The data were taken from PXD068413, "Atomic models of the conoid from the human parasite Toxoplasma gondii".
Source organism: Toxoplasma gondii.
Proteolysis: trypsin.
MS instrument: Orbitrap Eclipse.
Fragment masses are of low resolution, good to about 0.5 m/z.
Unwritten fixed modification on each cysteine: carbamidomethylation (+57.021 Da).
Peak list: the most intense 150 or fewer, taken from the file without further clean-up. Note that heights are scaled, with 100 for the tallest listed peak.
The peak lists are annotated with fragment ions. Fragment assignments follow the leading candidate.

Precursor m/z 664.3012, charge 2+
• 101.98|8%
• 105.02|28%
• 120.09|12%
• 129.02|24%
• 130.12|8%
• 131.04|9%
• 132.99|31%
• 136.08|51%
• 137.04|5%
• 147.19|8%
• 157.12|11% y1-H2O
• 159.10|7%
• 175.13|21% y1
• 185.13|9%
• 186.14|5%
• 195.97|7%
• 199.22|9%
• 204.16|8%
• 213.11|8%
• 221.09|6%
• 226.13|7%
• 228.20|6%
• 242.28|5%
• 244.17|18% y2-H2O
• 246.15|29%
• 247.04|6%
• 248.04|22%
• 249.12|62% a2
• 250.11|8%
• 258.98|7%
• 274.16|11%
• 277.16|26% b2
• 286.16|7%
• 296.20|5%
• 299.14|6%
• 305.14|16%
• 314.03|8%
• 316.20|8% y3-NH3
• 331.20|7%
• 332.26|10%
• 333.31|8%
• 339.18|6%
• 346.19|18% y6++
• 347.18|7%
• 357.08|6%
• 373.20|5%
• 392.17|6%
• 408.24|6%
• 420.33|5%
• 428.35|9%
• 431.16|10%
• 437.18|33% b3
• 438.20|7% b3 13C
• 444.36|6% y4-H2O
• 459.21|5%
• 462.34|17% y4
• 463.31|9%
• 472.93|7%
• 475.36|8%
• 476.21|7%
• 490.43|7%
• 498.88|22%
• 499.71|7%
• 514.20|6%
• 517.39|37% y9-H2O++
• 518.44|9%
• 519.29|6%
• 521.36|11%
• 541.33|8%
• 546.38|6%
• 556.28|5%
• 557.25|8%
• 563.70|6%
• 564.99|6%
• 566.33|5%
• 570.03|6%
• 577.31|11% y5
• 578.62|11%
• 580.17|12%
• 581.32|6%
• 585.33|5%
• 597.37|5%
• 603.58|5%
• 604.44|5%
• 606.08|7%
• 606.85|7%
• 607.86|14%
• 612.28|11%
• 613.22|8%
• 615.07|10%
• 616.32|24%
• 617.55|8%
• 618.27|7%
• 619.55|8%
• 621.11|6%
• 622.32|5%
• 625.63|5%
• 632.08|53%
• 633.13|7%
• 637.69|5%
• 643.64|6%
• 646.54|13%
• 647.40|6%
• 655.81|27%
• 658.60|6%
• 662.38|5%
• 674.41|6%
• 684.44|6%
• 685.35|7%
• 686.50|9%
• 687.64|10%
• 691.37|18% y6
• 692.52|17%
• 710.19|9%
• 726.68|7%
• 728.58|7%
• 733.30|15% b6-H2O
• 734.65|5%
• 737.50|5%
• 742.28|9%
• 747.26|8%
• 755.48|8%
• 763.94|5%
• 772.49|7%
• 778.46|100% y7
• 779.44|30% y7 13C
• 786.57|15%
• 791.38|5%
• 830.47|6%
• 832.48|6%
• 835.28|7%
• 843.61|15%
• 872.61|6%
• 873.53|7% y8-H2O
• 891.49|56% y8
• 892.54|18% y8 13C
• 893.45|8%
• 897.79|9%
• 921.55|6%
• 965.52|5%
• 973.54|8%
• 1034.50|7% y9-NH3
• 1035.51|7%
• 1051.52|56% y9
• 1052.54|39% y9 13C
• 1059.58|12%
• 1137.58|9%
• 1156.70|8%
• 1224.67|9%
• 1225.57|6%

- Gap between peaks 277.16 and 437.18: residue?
  The spacing comes out at 160.02. That corresponds to cysteine (C) with carbamidomethylation, residue mass 160.03.

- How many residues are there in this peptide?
  Number of residues: 11.

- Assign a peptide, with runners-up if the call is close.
  YLCISNDEASR (confidence 99%)

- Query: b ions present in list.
  b2 and b3.

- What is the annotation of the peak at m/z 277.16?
  That's b2 at m/z 277.16, in other words the first 2 residues (YL), charge 1+.

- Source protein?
  Uncharacterized protein (TGME49_263540, S8F898), residues 179 to 189.